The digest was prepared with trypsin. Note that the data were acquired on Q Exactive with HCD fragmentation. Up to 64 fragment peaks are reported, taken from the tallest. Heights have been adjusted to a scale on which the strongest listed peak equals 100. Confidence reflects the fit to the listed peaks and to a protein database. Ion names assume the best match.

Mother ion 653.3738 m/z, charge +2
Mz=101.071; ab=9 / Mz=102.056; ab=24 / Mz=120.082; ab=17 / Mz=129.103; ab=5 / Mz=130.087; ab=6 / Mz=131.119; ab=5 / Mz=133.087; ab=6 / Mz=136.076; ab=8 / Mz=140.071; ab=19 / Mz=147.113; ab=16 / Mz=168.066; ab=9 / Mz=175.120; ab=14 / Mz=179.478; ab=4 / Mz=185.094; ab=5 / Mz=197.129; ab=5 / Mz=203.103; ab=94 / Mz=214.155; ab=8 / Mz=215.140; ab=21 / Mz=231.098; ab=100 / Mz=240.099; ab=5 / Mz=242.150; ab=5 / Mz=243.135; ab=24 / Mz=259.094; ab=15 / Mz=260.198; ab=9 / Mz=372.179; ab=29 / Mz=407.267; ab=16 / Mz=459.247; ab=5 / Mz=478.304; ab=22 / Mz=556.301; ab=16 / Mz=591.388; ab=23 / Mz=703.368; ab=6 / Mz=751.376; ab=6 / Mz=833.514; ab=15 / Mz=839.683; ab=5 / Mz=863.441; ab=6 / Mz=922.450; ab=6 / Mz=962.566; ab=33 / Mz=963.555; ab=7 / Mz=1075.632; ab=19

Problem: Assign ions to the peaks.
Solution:
ion	m/z
y(1)	147.113
y(2)	260.198
y(3)	407.267
y(4)	478.304
y(5)	591.388
y(7)	833.514
y(8)	962.566
b(2)	231.098
y(1)-H2O	129.103
y(1)-NH3	130.087
a(2)	203.103
internal EI-CO	215.140
internal EI	243.135
internal EE	259.094
internal EIE	372.179
imm(E)	102.056
imm(F)	120.082

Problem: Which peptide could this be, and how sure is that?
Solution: TEIEELIAFIK, 99%

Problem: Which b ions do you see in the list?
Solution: b2.

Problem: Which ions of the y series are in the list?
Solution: y1, y2, y3, y4, y5, y7 and y8.

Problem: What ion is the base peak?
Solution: The signal at m/z 231.098 corresponds to b(2), namely the first 2 residues (TE), charge 1+.